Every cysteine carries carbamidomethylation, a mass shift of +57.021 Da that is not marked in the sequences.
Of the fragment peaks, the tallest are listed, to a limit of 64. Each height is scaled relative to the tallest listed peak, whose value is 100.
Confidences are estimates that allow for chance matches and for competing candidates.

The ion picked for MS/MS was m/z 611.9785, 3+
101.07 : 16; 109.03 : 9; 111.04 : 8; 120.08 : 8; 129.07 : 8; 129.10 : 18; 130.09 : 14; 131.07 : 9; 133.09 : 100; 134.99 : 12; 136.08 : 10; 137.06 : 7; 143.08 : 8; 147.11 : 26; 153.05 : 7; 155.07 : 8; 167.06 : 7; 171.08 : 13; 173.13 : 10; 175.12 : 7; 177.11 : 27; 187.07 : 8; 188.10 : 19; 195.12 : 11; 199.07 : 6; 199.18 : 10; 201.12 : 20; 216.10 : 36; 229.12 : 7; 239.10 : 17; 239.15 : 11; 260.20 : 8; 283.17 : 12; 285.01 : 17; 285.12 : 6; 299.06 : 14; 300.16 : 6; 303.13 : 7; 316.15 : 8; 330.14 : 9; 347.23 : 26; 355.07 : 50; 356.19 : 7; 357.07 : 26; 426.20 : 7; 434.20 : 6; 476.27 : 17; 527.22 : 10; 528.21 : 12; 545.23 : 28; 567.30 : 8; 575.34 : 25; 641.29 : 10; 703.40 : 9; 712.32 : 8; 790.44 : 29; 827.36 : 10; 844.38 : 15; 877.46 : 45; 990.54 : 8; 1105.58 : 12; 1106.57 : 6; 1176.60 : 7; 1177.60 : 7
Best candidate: NTSNQLADLSSQVESIK (prob. 99%)
Modified residues: none; Calculated monoisotopic mass: 1832.9116 Da; Precursor error: +1.1 ppm; Intensity explained: 52%; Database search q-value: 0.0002; Residues the ladder does not order: N1-T2, N4-Q5, L6-A7
Annotated peaks: 101.07 immonium Q, 129.10 y1-H2O, 130.09 y1-NH3, 147.11 y1, 173.13 int LS-CO, 187.07 int AD, 188.10 a2, 199.07 b2-NH3, 201.12 int LS, 216.10 b2, 229.12 int DL, 260.20 y2, 285.12 b3-H2O, 300.16 int LAD, 303.13 b3, 316.15 int DLS, 330.14 int SNQ, 347.23 y3, 356.19 int NQL, 476.27 y4, 527.22 b5-H2O, 528.21 b5-NH3, 545.23 b5, 575.34 y5, 641.29 b6-NH3, 703.40 y6, 712.32 b7-NH3, 790.44 y7, 827.36 b8-NH3, 844.38 b8, 877.46 y8, 990.54 y9, 1105.58 y10

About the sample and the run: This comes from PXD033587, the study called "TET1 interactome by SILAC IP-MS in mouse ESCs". In terms of species, the sample is from Mus musculus. Experimental condition: material: embryonic stem cells; silac mix: Tet1 FLAG IP (light) vs empty vector IP (heavy). Protease used: trypsin. The fragmentation method was HCD, and the measurements were made on LTQ Orbitrap Velos.